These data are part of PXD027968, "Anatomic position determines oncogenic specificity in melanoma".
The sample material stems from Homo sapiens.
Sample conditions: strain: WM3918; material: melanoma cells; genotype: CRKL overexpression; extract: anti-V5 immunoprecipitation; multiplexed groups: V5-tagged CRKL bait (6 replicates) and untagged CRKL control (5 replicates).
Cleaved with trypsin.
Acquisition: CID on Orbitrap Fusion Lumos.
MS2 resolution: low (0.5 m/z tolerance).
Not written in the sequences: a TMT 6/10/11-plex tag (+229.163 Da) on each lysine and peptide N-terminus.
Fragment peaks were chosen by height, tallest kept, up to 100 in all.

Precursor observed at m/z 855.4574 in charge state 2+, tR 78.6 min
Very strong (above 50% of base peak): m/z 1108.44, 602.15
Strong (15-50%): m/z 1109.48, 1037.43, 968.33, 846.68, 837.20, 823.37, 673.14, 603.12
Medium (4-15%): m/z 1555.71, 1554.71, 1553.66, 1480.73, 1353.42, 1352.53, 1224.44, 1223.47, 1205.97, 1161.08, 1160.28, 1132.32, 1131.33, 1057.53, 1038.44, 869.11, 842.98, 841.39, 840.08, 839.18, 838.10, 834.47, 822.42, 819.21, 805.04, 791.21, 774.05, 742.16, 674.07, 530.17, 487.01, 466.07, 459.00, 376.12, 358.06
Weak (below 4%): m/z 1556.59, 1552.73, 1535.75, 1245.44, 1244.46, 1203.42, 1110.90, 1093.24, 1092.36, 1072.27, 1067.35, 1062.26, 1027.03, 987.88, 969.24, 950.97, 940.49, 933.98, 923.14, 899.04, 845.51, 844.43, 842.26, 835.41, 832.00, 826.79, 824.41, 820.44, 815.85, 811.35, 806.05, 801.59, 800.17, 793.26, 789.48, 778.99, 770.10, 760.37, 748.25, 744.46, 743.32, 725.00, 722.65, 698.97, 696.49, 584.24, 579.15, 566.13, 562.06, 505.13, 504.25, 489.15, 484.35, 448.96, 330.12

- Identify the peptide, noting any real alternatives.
  QEDAPVVYLGSFR
Reliability: 99%
Other candidates: none

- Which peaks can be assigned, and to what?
  m/z 466.07: y4
m/z 579.15: y5 +L
m/z 742.16: y6 +Y
m/z 841.39: y7 +V
m/z 1037.43: y9 +PV
m/z 1108.44: y10 +A
m/z 1223.47: y11 +D
m/z 1352.53: y12 +E
m/z 358.06: b1 +Q
m/z 487.01: b2 +E
m/z 602.15: b3 +D
m/z 673.14: b4 +A
m/z 968.33: b7 +PVV
m/z 1131.33: b8 +Y
m/z 1244.46: b9 +L
m/z 1535.75: b12 +GSF
m/z 823.37: y7-H2O
m/z 330.12: a1
m/z 603.12: b3 13C
m/z 674.07: b4 13C
m/z 743.32: y6 13C
m/z 824.41: y7-H2O 13C
m/z 842.26: y7 13C
m/z 969.24: b7 13C
m/z 1038.44: y9 13C
m/z 1109.48: y10 13C
m/z 1132.32: b8 13C
m/z 1224.44: y11 13C
m/z 1245.44: b9 13C
m/z 1353.42: y12 13C